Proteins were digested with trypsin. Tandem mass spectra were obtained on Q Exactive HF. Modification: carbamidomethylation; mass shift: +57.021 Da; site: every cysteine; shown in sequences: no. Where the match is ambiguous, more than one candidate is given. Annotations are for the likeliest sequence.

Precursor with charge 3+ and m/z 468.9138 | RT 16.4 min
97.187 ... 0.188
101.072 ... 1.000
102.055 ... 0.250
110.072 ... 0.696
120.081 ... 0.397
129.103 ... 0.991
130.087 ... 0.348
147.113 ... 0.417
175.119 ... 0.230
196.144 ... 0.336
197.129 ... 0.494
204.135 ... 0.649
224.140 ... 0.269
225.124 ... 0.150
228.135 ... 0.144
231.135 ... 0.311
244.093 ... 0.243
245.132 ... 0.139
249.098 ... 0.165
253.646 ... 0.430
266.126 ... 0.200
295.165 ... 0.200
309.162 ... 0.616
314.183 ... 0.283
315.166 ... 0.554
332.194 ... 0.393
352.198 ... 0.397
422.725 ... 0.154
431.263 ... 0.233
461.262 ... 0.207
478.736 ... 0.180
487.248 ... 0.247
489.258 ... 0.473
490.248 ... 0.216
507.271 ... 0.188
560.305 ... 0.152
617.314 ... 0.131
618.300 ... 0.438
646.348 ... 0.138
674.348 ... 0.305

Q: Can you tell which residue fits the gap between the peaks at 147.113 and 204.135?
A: The two peaks differ by 57.022; this matches glycine (G), residue mass 57.021.

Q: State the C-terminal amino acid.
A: Lysine, i.e. K.

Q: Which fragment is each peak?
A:
- 147.113: y1
- 204.135: y2
- 332.194: y3
- 431.263: y4
- 560.305: y5
- 674.348: y6
- 225.124: b2
- 618.300: b5
- 129.103: y1-H2O
- 130.087: y1-NH3
- 314.183: y3-H2O
- 315.166: y3-NH3
- 478.736: b8-H2O^2
- 197.129: a2
- 507.271: LQHQ internal
- 101.072: Q immonium
- 102.055: E immonium
- 110.072: H immonium

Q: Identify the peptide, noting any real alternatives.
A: [Gln->pyro-Glu]-QLQHQLNEVQGK (99%)

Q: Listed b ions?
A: b2 and b5.

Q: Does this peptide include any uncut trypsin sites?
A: Missed sites: 0.

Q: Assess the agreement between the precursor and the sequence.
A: The computed m/z is 468.9125; the error is therefore +2.7 ppm.

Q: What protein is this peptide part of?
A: Myosin heavy chain isoform L (Mhc, A0A1B1NJ80, Locusta migratoria), residues 1258 to 1269.